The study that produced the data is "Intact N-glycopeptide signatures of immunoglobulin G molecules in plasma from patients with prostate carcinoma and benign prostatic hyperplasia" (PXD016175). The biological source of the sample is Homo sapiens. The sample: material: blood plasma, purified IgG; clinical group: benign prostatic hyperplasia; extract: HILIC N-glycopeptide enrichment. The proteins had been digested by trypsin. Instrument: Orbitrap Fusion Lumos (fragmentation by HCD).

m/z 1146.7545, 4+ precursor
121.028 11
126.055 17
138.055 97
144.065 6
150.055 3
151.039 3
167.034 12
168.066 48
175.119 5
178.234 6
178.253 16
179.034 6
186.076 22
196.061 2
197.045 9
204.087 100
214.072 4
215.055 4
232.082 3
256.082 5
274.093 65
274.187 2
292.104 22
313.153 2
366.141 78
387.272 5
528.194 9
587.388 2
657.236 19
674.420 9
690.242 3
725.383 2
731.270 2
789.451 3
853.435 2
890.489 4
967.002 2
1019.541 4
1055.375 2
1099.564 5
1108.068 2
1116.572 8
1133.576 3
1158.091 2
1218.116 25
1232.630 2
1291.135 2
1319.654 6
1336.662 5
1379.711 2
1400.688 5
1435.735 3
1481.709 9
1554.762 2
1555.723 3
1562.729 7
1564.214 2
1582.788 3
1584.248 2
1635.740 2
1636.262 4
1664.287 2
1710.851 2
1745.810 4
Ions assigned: 175.119: y1 +R | 274.187: y2 +V | 387.272: y3 +L | 587.388: y5 +TV | 674.420: y6 +S | 789.451: y7 +D | 890.489: y8 +T | 1019.541: y9 +E | 1133.576: y10 +N | 1232.630: y11 +V | 1379.711: y12 +F | 967.002: y17++ | 725.383: b7 | 853.435: b8 +Q | 1099.564: b10 +FV | 1116.572: y10-NH3 | 138.055: HexNAc fragment | 144.065: HexNAc fragment | 168.066: HexNAc-2H2O | 186.076: HexNAc-H2O | 204.087: HexNAc | 274.093: NeuAc-H2O | 292.104: NeuAc | 366.141: HexHexNAc | 528.194: Hex2HexNAc | 657.236: HexHexNAcNeuAc | 1218.116: Y1++ | 1291.135: Y1+Fuc++ | 1319.654: Y2++ | 1400.688: Y3++ | 1481.709: Y4++ | 1562.729: Y5++ | 313.153: internal PTN
Peptide call: LDAPTNLQFVN[Glycan:HexNAc4Hex5Fuc1NeuAc2]ETDSTVLVR isolated at M+1
Confidence: highly likely
Modifications: an N-glycan of composition HexNAc4Hex5Fuc1NeuAc2 on N11 | Matched intensity: 80% | Bonds covered: 13 of 19 | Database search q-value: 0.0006 | Protein's organism: Homo sapiens | Neutral mass: 4582.989 Da (M+1 peak) | Order taken from the database: L1-A3, P4-L7, T16-V17